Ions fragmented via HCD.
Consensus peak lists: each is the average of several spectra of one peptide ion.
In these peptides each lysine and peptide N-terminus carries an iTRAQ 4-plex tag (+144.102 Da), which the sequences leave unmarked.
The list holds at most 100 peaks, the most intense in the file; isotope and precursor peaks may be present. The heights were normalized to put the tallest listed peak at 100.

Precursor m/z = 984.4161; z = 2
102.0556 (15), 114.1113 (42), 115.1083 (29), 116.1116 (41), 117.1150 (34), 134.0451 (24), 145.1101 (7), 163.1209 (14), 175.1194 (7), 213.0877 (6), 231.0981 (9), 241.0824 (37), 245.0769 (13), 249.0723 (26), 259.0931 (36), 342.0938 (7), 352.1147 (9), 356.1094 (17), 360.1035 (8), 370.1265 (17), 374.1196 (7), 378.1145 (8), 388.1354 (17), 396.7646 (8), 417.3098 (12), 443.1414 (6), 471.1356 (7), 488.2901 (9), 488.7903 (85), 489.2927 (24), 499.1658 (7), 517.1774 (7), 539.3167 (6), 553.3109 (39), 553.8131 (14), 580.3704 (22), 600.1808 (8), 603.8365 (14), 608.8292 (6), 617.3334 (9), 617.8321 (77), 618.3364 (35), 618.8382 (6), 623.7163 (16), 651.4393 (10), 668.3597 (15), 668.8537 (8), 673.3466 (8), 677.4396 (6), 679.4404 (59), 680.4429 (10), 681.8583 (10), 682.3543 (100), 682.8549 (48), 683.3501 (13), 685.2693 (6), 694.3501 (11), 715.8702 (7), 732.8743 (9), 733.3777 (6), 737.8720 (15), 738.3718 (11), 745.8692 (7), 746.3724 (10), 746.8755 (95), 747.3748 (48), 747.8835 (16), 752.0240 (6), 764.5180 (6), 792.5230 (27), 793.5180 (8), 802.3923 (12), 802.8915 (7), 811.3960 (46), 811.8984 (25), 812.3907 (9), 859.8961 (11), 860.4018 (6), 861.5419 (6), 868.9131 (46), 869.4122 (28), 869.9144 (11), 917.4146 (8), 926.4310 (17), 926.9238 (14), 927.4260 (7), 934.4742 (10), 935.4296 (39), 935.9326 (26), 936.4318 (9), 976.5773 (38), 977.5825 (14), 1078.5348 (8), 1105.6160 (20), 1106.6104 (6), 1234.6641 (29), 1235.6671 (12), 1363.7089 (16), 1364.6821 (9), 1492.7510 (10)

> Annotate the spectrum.
134.05 (y(1)); 249.07 (y(2)); 378.11 (y(3)); 417.31 (b(1)); 580.37 (b(2)); 679.44 (b(3)); 792.52 (b(4)); 360.10 (y(3)-H2O); 861.54 (b(5)-H3PO4); 976.58 (b(6)-H3PO4); 488.79 (b(6)-H3PO4²⁺); 1105.62 (b(7)-H3PO4); 553.31 (b(7)-H3PO4²⁺); 1234.66 (b(8)-H3PO4); 617.83 (b(8)-H3PO4²⁺); 1363.71 (b(9)-H3PO4); 682.35 (b(9)-H3PO4²⁺); 1492.75 (b(10)-H3PO4); 746.88 (b(10)-H3PO4²⁺); 811.40 (b(11)-H3PO4²⁺); 868.91 (b(12)-H3PO4²⁺); 651.44 (a(3)); 764.52 (a(4)); 935.43 (prec-H3PO4²⁺); 231.10 (int(EE-CO)); 241.08 (int(EE-H2O)); 245.08 (int(DE)); 259.09 (int(EE)); 356.11 (int(DEE-H2O)); 370.13 (int(EEE-H2O)); 374.12 (int(DEE)); 388.14 (int(EEE)); 517.18 (int(EEEE)); 102.06 (immonium E); 145.11 (cleaved tag); 114.11 (reporter); 115.11 (reporter); 116.11 (reporter); 117.12 (reporter); 489.29 (b(6)-H3PO4²⁺ isotope); 553.81 (b(7)-H3PO4²⁺ isotope); 618.34 (b(8)-H3PO4²⁺ isotope); 618.84 (b(8)-H3PO4²⁺ 2nd isotope); 680.44 (b(3) isotope); 682.85 (b(9)-H3PO4²⁺ isotope); 683.35 (b(9)-H3PO4²⁺ 2nd isotope); 747.37 (b(10)-H3PO4²⁺ isotope); 747.88 (b(10)-H3PO4²⁺ 2nd isotope); 793.52 (b(4) isotope); 811.90 (b(11)-H3PO4²⁺ isotope); 812.39 (b(11)-H3PO4²⁺ 2nd isotope); 869.41 (b(12)-H3PO4²⁺ isotope); 869.91 (b(12)-H3PO4²⁺ 2nd isotope); 935.93 (prec-H3PO4²⁺ isotope); 936.43 (prec-H3PO4²⁺ 2nd isotope); 977.58 (b(6)-H3PO4 isotope); 1106.61 (b(7)-H3PO4 isotope); 1235.67 (b(8)-H3PO4 isotope)

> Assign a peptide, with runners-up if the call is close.
* KYVIS(+79.97)DEEEEEDD	0.99

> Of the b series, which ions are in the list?
b1, b2, b3 and b4.